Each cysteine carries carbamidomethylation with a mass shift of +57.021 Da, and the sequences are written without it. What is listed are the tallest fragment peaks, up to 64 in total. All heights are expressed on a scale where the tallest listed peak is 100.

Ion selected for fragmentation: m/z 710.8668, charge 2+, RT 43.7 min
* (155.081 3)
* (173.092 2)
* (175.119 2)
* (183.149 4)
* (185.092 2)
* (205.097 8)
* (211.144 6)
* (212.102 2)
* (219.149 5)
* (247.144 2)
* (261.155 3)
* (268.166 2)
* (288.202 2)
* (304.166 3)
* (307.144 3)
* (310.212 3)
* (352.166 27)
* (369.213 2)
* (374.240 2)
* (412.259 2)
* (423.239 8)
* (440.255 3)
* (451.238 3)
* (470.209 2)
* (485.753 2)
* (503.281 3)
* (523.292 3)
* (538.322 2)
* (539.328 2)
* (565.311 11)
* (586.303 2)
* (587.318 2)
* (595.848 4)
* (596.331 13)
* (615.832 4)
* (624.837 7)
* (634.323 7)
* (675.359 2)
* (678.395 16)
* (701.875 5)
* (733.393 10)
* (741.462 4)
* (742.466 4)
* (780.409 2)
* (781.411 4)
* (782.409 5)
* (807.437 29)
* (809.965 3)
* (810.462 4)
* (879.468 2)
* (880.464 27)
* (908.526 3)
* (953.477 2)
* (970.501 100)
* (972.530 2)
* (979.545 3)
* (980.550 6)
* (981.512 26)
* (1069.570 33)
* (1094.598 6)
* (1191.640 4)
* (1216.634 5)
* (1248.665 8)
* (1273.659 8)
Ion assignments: {"175.119": "y1 +R", "288.202": "y2 +L", "565.311": "y4 +NY", "678.395": "y5 +I", "807.437": "y6 +E", "970.501": "y7 +Y", "485.753": "y7++", "1069.570": "y8 +V", "1216.634": "y9 +F", "1273.659": "y10 +G", "205.097": "b2 +FG", "352.166": "b3 +F", "451.238": "b4 +V", "953.477": "y7-NH3", "423.239": "a4", "219.149": "int(FV-CO)", "247.144": "int(FV)", "304.166": "int(GFV)"}
Likeliest peptide: FGFVYEINYLR
Estimated confidence: 0.99
Modified residues: none | Elemental formula: C70H97N15O17 | Explained intensity: 55% | From protein: NADH-quinone oxidoreductase subunit I (nqo9, A0A0D8FXH4) | Taxon: Ferrimicrobium acidiphilum

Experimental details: The sample under study is from Ferrimicrobium acidiphilum DSM 19497. Sample conditions: strain: DSM 19497; material: cells. Cleaved with trypsin. Instrument and fragmentation method: Orbitrap Fusion, HCD.